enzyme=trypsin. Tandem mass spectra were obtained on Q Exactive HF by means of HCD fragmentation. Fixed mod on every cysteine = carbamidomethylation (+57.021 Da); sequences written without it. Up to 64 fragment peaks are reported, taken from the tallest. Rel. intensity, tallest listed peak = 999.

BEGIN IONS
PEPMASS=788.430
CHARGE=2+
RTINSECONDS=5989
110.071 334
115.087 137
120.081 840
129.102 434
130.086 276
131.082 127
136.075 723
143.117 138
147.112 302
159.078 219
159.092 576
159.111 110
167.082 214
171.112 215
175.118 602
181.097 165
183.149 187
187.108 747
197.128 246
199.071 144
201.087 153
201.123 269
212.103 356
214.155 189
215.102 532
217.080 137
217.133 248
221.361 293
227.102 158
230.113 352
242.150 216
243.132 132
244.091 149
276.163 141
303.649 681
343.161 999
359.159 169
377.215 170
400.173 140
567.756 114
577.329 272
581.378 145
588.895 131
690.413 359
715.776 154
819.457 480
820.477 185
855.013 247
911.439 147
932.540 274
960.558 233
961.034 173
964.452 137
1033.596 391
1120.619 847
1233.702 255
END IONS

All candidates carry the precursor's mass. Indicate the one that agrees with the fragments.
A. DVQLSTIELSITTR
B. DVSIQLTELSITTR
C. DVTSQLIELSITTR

Candidate A.

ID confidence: 99%
Fragment assignments:
175.118	y1
187.108	a2
215.102	b2
276.163	y2
343.161	b3
377.215	y3
577.329	y5
690.413	y6
819.457	y7
932.540	y8
1033.596	y9
1120.619	y10
1233.702	y11